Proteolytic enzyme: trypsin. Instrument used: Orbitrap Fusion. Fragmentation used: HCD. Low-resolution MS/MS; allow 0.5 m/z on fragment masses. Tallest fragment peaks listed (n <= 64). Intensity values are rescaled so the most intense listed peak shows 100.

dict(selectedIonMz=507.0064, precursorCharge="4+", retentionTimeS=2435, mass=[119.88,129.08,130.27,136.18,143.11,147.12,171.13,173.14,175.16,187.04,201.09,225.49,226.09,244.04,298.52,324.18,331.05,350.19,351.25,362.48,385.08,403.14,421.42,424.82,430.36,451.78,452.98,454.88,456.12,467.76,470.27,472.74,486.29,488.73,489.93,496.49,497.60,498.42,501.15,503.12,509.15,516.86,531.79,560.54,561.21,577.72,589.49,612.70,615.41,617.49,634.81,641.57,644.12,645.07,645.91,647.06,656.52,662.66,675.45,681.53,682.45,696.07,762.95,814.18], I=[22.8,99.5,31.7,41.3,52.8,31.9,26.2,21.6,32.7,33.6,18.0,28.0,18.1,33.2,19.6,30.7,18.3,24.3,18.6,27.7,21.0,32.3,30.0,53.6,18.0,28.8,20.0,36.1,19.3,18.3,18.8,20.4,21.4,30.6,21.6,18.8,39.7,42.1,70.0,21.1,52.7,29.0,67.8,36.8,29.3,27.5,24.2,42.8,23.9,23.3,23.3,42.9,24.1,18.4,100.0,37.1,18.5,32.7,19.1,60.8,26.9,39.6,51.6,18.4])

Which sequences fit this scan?
ASNEVYADLSAKNPDFKR
Confidence: very high

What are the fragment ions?
y1 at 175.16; y9²⁺ at 531.79; y11²⁺ at 645.91; y12²⁺ at 681.53; y12³⁺ at 454.88; y13²⁺ at 762.95; y13³⁺ at 509.15; b5 at 501.15; b11²⁺ at 561.21; b4-NH3 at 385.08; b10-H2O²⁺ at 516.86; Y immonium at 136.18

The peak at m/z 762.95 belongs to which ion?
Assignment for m/z 762.95: y13²⁺, i.e. the last 13 residues (YADLSAKNPDFKR), charge 2+.

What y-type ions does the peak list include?
y1, y9, y11, y12 and y13.

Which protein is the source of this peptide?
TRAP transporter substrate-binding protein (KEC54_14330, A0AAX3W8Q1), residues 322 to 339 (other genes whose proteins hold it: 2).